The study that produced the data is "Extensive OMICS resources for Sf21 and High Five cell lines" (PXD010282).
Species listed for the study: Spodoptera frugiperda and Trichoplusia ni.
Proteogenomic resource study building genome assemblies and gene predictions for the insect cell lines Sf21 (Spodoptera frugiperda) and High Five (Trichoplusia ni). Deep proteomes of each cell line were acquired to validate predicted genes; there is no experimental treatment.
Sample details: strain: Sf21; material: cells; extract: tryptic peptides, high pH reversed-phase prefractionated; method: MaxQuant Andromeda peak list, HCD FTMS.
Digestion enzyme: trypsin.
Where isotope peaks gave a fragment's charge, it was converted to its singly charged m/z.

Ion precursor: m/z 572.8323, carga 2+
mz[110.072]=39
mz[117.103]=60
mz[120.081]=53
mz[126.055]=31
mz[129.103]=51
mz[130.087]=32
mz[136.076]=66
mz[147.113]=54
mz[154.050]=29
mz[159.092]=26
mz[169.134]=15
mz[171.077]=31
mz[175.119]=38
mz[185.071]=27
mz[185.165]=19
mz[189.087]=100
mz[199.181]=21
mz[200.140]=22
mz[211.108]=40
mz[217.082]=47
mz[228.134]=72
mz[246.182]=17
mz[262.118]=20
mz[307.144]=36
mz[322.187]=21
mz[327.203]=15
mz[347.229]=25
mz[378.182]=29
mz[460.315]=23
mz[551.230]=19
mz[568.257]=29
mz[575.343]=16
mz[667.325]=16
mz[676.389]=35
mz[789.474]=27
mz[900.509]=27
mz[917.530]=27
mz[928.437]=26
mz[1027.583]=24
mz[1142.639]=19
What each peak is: 147.113 y(1)+; 246.182 y(2)+; 347.229 y(3)+; 460.315 y(4)+; 575.343 y(5)+; 676.389 y(6)+; 789.474 y(7)+; 917.530 y(8)+; 228.134 b(2)+; 129.103 y(1)-H2O+; 130.087 y(1)-NH3+; 900.509 y(8)-NH3+; 1027.583 y(9)-H2O+; 211.108 b(2)-NH3+; 200.140 a(2)+
Peptide call: VQQLTDLTVK (99%)
PTMs: none; Formula: C50H89N13O17; Share of listed intensity explained: 37%; Backbone bonds with an ion: 8 of 9; Observed mass: 1143.650 Da